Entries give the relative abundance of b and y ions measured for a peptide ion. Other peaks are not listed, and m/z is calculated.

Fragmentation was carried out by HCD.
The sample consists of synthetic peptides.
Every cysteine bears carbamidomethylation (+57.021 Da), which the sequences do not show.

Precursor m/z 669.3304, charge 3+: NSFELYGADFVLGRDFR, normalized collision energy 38
ion 175.119: 16 = y(1)
ion 202.082: 12 = b(2)
ion 322.187: 100 = y(2)
ion 349.151: 13 = b(3)
ion 382.214: 2 = y(6)(2+)
ion 431.748: 1 = y(7)(2+)
ion 437.214: 3 = y(3)
ion 478.193: 3 = b(4)
ion 505.283: 27 = y(8)(2+)
ion 562.796: 1 = y(9)(2+)
ion 598.315: 3 = y(10)(2+)
ion 626.825: 16 = y(11)(2+)
ion 650.337: 2 = y(5)
ion 708.357: 18 = y(12)(2+)
ion 763.421: 3 = y(6)
ion 764.899: 15 = y(13)(2+)
ion 829.420: 9 = y(14)(2+)
ion 902.954: 7 = y(15)(2+)
ion 1009.558: 2 = y(8)
ion 1252.643: 2 = y(11)

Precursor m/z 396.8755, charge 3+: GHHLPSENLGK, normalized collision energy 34
ion 147.113: 18 = y(1)
ion 166.577: 4 = b(3)(2+)
ion 195.088: 33 = b(2)
ion 204.134: 50 = y(2)
ion 223.119: 2 = b(4)(2+)
ion 271.645: 6 = b(5)(2+)
ion 317.218: 25 = y(3)
ion 332.147: 100 = b(3)
ion 372.698: 16 = y(7)(2+)
ion 379.683: 2 = b(7)(2+)
ion 431.261: 20 = y(4)
ion 436.704: 4 = b(8)(2+)
ion 445.231: 51 = b(4)
ion 542.283: 10 = b(5)
ion 560.304: 13 = y(5)
ion 629.315: 7 = b(6)
ion 647.336: 43 = y(6)
ion 744.389: 15 = y(7)
ion 758.358: 3 = b(7)
ion 872.401: 3 = b(8)

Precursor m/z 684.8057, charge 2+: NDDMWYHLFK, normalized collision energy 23
ion 147.113: 33 = y(1)
ion 230.077: 57 = b(2)
ion 294.181: 44 = y(2)
ion 345.104: 72 = b(3)
ion 407.265: 24 = y(3)
ion 476.145: 36 = b(4)
ion 512.757: 15 = y(7)(2+)
ion 544.324: 44 = y(4)
ion 570.271: 88 = y(8)(2+)
ion 627.784: 45 = y(9)(2+)
ion 707.388: 76 = y(5)
ion 825.287: 5 = b(6)
ion 893.467: 100 = y(6)
ion 962.346: 18 = b(7)
ion 1024.507: 46 = y(7)
ion 1075.430: 37 = b(8)
ion 1139.534: 58 = y(8)
ion 1222.499: 39 = b(9)
ion 1254.561: 11 = y(9)

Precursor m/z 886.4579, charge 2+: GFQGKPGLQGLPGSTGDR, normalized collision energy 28
ion 175.119: 8 = y(1)
ion 205.097: 8 = b(2)
ion 333.156: 13 = b(3)
ion 390.177: 15 = b(4)
ion 448.215: 1 = y(4)
ion 518.272: 4 = b(5)
ion 535.247: 1 = y(5)
ion 592.269: 1 = y(6)
ion 615.325: 2 = b(6)
ion 627.826: 5 = y(13)(2+)
ion 689.321: 26 = y(7)
ion 691.873: 6 = y(14)(2+)
ion 720.384: 6 = y(15)(2+)
ion 784.413: 4 = y(16)(2+)
ion 785.430: 2 = b(8)
ion 802.405: 2 = y(8)
ion 859.427: 11 = y(9)
ion 913.489: 2 = b(9)
ion 987.485: 7 = y(10)
ion 1083.595: 8 = b(11)
ion 1100.569: 2 = y(11)
ion 1157.591: 4 = y(12)
ion 1254.644: 100 = y(13)
ion 1382.739: 1 = y(14)
ion 1439.760: 4 = y(15)
ion 1597.797: 2 = b(17)

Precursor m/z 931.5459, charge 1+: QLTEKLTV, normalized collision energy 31
ion 242.150: 53 = b(2)
ion 343.198: 33 = b(3)
ion 460.313: 53 = y(4)
ion 589.356: 17 = y(5)
ion 600.335: 36 = b(5)
ion 690.403: 14 = y(6)
ion 713.419: 100 = b(6)
ion 814.467: 47 = b(7)

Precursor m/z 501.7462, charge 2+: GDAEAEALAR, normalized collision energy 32
ion 173.056: 14 = b(2)
ion 175.119: 9 = y(1)
ion 244.093: 23 = b(3)
ion 246.156: 11 = y(2)
ion 359.240: 11 = y(3)
ion 373.135: 6 = b(4)
ion 430.277: 34 = y(4)
ion 444.173: 2 = b(5)
ion 559.320: 47 = y(5)
ion 630.357: 100 = y(6)
ion 759.400: 31 = y(7)
ion 830.437: 12 = y(8)

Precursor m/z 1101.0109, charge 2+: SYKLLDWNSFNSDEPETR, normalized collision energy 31
ion 175.119: 9 = y(1)
ion 251.103: 10 = b(2)
ion 276.167: 32 = y(2)
ion 379.198: 8 = b(3)
ion 492.282: 100 = b(4)
ion 502.262: 90 = y(4)
ion 605.366: 38 = b(5)
ion 631.305: 64 = y(5)
ion 720.393: 40 = b(6)
ion 746.332: 10 = y(6)
ion 833.364: 14 = y(7)
ion 906.472: 10 = b(7)
ion 947.406: 27 = y(8)
ion 1094.475: 24 = y(9)
ion 1181.507: 48 = y(10)
ion 1295.550: 49 = y(11)
ion 1481.629: 48 = y(12)
ion 1596.656: 22 = y(13)

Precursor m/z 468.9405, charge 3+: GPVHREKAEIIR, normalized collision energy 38
ion 155.081: 66 = b(2)
ion 175.119: 49 = y(1)
ion 254.150: 2 = b(3)
ion 274.159: 2 = b(5)(2+)
ion 288.203: 8 = y(2)
ion 338.680: 1 = b(6)(2+)
ion 365.235: 1 = y(6)(2+)
ion 391.209: 2 = b(4)
ion 401.287: 22 = y(3)
ion 402.727: 5 = b(7)(2+)
ion 438.246: 4 = b(8)(2+)
ion 502.767: 4 = b(9)(2+)
ion 507.806: 23 = y(8)(2+)
ion 530.330: 17 = y(4)
ion 547.310: 2 = b(5)
ion 559.309: 9 = b(10)(2+)
ion 576.336: 100 = y(9)(2+)
ion 601.367: 24 = y(5)
ion 625.870: 69 = y(10)(2+)
ion 674.396: 3 = y(11)(2+)
ion 676.353: 2 = b(6)
ion 729.462: 6 = y(6)
ion 858.504: 9 = y(7)